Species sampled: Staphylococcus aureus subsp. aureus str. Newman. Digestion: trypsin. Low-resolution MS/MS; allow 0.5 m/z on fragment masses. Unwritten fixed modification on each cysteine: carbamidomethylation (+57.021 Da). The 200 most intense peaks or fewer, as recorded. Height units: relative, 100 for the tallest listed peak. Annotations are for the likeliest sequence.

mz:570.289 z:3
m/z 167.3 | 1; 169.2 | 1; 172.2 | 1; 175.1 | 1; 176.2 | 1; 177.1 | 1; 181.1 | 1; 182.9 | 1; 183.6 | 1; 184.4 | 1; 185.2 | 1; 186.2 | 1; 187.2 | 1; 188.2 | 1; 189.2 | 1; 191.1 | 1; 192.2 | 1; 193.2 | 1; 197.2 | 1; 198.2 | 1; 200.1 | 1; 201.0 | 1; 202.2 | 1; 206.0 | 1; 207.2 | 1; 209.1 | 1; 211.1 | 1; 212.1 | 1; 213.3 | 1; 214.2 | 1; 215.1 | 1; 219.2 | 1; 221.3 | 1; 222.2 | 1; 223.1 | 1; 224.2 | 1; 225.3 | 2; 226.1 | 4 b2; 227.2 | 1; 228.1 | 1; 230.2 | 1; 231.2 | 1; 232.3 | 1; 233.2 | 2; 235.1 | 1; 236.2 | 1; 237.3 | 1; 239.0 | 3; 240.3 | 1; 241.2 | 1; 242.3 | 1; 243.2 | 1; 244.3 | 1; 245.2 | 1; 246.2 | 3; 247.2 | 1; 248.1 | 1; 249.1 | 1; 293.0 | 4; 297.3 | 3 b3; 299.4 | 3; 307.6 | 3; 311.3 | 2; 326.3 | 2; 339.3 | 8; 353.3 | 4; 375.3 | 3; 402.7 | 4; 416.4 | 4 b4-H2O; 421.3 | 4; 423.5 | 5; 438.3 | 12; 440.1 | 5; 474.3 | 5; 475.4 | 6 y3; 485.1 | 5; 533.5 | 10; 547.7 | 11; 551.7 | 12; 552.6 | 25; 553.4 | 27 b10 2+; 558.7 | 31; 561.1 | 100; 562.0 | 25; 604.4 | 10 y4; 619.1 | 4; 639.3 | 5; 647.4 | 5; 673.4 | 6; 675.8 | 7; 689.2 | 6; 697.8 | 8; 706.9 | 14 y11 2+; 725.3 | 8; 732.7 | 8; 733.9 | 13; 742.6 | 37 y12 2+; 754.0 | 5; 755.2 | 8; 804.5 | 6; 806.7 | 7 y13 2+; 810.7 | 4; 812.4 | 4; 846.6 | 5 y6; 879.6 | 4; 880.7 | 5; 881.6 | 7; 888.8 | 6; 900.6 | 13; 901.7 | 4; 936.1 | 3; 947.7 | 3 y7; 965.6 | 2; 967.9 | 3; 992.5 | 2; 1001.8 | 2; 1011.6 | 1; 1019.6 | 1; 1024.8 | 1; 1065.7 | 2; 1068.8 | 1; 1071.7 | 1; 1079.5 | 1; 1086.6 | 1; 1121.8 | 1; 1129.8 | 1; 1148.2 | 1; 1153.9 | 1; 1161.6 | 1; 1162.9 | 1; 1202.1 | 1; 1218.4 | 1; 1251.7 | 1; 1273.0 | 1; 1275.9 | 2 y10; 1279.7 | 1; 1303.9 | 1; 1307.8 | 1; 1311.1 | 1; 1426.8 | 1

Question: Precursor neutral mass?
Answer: 1707.845 Da, the result of (m/z minus 1.00728) times 3.

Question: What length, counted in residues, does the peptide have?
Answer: It contains 14 residues.

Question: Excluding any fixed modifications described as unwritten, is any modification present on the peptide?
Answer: No, nothing to report.

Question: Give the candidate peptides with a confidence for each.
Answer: PQAHQSLTNKEWNR
Estimated confidence: confident, 99%

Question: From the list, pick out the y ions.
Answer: y3, y4, y6, y7, y10, y11, y12 and y13.

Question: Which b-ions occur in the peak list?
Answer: b2, b3 and b10.